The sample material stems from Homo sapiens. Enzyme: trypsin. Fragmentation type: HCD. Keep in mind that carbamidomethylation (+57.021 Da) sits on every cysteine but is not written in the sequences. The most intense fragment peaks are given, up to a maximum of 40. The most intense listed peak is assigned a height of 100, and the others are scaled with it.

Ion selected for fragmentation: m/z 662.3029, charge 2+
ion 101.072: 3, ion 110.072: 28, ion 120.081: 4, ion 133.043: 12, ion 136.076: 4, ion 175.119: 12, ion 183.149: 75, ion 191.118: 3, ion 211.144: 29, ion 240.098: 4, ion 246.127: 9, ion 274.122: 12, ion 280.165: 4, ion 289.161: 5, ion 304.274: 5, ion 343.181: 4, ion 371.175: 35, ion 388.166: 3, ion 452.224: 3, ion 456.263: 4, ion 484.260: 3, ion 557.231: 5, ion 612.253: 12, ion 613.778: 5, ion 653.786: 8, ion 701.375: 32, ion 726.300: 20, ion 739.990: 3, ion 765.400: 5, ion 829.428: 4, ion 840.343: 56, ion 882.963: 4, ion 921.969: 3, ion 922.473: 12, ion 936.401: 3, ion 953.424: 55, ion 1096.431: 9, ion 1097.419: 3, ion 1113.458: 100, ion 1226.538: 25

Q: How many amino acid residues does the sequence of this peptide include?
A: It has 10 residues.

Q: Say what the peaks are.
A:
175.119,y1
289.161,y2
452.224,y3
612.253,y4
726.300,y5
840.343,y6
953.424,y7
1113.458,y8
557.231,y8²⁺
1226.538,y9
613.778,y9²⁺
211.144,b2
371.175,b3
484.260,b4
936.401,y7-NH3
1096.431,y8-NH3
183.149,a2
343.181,a3
456.263,a4
653.786,precursor-NH3²⁺
246.127,int LC-CO
274.122,int LC
388.166,int CLN
133.043,Imm-C(cam)
136.076,Imm-Y

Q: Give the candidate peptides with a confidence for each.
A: PLCLNNCYNR
P(correct): 99%

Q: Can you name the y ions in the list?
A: y1, y2, y3, y4, y5, y6, y7, y8 and y9.